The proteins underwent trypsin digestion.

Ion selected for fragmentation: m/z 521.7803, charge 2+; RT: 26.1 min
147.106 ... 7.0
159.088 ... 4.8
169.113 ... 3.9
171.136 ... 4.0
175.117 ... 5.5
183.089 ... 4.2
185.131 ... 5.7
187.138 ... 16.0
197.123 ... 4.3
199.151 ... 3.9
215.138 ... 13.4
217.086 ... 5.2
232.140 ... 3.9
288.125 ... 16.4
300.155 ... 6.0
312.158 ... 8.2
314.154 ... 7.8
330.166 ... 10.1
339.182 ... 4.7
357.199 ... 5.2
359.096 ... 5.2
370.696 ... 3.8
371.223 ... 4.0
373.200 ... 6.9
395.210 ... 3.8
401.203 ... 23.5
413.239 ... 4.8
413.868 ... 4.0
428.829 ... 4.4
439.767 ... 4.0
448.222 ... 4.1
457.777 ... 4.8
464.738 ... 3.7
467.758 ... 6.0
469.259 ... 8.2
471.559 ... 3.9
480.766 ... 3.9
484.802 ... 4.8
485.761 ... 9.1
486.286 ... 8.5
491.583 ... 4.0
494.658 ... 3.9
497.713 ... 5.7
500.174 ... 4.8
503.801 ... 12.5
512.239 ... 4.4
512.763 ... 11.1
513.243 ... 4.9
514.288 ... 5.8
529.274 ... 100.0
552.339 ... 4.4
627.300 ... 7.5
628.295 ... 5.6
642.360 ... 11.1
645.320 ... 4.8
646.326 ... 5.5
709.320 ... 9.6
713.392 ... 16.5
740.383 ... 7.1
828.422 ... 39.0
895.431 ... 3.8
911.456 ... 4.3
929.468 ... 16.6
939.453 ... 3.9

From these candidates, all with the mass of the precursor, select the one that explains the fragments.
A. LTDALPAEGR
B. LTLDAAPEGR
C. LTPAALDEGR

The answer is A, LTDALPAEGR.

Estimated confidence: 0.99
Labelled peaks: 175.117 y1+ | 215.138 b2+ | 232.140 y2+ | 300.155 internal DAL | 312.158 b3-H2O+ | 330.166 b3+ | 357.199 y7++ | 401.203 b4+ | 512.239 y5-NH3+ | 514.288 b5+ | 529.274 y5+ | 642.360 y6+ | 713.392 y7+ | 828.422 y8+ | 911.456 y9-H2O+ | 929.468 y9+